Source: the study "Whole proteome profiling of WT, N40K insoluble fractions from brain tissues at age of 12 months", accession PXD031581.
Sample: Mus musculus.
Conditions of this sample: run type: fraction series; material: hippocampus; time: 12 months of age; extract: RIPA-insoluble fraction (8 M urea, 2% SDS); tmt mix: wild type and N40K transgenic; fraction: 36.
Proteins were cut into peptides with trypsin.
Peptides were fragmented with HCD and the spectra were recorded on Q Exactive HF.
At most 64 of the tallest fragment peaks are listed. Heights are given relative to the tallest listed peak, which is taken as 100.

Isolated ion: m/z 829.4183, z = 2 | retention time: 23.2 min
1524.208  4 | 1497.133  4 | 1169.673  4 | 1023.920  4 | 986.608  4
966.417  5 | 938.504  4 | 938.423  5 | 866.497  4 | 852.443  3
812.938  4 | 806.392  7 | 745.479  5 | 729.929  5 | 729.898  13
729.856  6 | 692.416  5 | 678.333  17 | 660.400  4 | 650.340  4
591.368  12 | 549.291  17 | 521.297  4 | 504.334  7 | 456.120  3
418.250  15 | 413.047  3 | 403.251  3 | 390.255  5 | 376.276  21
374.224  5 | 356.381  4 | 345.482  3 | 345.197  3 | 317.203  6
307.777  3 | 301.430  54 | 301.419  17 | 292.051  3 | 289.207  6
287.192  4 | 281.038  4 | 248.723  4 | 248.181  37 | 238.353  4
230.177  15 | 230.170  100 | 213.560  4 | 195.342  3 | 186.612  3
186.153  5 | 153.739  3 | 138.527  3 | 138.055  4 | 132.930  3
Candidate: [+229.1629]-STMEQC[+57.0215]TSQK[+229.1629]
Probability correct: 0.99
Modified residues: a TMT 6/10/11-plex tag on the N-terminus, carbamidomethylation on C6 and a TMT 6/10/11-plex tag on K10; Elemental formula: C61[13C]8H118N16[15N]2O24S2; Calculated monoisotopic mass: 1656.8217 Da; Error: +0.2 ppm; Share of listed intensity explained: 48%; Backbone bonds with an ion: 9 of 9; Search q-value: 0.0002; Organism: Mus musculus; Observed mass: 1656.822 Da; Stretches of unproven order: none
Peak annotations:
m/z 376.28: y1
m/z 504.33: y2
m/z 591.37: y3
m/z 692.42: y4
m/z 852.44: y5
m/z 317.20: b1
m/z 418.25: b2
m/z 549.29: b3
m/z 678.33: b4
m/z 806.39: b5
m/z 966.42: b6
m/z 289.21: a1
m/z 390.26: a2
m/z 521.30: a3
m/z 650.34: a4
m/z 938.42: a6
m/z 230.17: intact tag